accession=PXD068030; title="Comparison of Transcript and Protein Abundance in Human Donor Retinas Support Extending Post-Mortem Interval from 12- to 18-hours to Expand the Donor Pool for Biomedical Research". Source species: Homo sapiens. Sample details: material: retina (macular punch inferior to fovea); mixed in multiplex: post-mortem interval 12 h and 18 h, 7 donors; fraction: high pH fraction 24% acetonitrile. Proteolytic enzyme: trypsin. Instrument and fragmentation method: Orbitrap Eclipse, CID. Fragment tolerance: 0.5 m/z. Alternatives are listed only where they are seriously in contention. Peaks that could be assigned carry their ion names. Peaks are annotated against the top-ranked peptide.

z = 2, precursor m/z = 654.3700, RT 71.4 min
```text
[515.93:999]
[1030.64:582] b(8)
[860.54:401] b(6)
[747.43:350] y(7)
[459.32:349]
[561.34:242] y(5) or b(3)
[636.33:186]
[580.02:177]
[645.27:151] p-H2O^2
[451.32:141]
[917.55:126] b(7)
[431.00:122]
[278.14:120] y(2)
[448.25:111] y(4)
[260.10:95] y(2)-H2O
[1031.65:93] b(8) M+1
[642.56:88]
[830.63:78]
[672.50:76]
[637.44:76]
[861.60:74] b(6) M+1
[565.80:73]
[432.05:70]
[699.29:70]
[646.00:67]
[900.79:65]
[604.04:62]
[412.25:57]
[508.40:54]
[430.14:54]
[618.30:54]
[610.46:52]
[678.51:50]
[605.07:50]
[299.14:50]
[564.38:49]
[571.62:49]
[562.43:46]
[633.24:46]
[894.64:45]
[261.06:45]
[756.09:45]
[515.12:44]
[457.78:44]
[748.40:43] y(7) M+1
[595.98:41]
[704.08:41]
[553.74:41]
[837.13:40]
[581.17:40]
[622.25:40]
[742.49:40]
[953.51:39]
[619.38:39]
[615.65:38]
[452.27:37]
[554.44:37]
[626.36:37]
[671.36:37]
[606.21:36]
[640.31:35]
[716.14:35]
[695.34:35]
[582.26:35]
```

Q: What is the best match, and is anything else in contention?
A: [TMTpro]-AGQSVIGLQM (prob. 99%)

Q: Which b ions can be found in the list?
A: b6, b7 and b8.